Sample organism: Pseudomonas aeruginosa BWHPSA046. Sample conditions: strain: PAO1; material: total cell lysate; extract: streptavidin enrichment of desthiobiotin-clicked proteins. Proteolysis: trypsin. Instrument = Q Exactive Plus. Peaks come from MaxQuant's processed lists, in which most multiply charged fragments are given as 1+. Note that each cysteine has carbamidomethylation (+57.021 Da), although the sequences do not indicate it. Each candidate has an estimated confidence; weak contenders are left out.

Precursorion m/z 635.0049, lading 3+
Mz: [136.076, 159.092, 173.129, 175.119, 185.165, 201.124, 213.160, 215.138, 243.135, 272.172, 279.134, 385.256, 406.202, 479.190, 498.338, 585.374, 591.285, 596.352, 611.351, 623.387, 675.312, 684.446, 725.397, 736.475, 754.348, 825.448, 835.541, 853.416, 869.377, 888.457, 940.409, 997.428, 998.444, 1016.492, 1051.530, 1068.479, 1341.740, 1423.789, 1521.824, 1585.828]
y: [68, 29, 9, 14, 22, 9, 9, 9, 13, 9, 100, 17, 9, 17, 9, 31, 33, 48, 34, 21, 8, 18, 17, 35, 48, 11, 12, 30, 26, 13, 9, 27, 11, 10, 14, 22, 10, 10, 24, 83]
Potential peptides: {"K[Carbamyl]QPLIIVAGADYGQGSSR": "85%"}
Modifications: carbamylation on K1
Mass error: -1.6 ppm
Intensity explained: 47%
Bonds covered: 10 of 17
Order not shown by the fragments: K1-I5, G13-Q14, G15-S17
Peak labels: 136.076 = imm Y, 175.119 = y1, 185.165 = internal IV-CO, 213.160 = internal IV, 272.172 = a2, 406.202 = y4, 591.285 = y6, 623.387 = b5, 736.475 = b6, 754.348 = y7, 835.541 = b7, 869.377 = y8, 940.409 = y9, 997.428 = y10, 1068.479 = y11, 1585.828 = y16-H2O